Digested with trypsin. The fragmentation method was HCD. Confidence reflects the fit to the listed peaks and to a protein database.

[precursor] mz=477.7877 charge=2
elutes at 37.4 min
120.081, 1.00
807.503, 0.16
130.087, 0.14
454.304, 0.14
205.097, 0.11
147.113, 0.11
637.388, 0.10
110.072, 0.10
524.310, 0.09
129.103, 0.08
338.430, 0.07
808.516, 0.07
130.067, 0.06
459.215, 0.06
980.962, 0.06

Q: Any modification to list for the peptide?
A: None to report.

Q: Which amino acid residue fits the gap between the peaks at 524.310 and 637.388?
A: Delta = 113.078; match: leucine or isoleucine (L/I) (residue mass 113.084).

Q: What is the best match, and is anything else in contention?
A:
1) FGLLTYLK	0.99

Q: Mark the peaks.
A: y1 = 147.113, y4 = 524.310, y5 = 637.388, y7 = 807.503, b2 = 205.097, y1-H2O = 129.103, y1-NH3 = 130.087, immonium F = 120.081

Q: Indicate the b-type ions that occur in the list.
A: b2.